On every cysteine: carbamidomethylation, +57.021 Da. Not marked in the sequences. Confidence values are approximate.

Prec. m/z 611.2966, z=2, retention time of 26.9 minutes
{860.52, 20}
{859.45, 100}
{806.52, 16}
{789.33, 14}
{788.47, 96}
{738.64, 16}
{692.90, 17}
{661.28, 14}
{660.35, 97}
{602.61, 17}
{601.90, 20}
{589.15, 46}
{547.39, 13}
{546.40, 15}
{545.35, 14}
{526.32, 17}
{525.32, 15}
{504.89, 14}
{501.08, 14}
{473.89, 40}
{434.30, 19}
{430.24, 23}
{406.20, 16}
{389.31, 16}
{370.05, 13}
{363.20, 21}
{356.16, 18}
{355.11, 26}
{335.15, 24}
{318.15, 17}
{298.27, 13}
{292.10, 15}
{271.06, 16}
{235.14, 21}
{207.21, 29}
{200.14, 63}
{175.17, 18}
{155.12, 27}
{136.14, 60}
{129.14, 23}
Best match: GAAYAQADEAVR [almost certain]
Matched intensity: 63% | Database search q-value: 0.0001 | Neutral mass: 1220.579 Da | Order taken from the database: G1-A2, D8-V11
Fragment matches:
y(8)	859.45
y(6)	660.35
y(7)	788.47
b(3)	200.14
imm Y	136.14
y(5)	589.15
a(4)	335.15
y(8) 2+	430.24
b(2)	129.14
b(4)	363.20
y(8) 13C	860.52
b(5)	434.30
y(1)	175.17
prec-H2O 2+	602.61
a(5)	406.20
y(6) 13C	661.28
b(6)-NH3	545.35
y(7) 13C	789.33

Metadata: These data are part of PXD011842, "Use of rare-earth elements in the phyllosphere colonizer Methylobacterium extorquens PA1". Sample source (organism): Methylorubrum extorquens PA1. Sample details: strain: PA1; material: bacterial cells; setting: in planta (Arabidopsis thaliana phyllosphere). Enzymatic digestion was performed using trypsin. The mass spectrometer used was Orbitrap Fusion, with HCD as the fragmentation method. Low-resolution MS/MS; allow 0.5 m/z on fragment masses.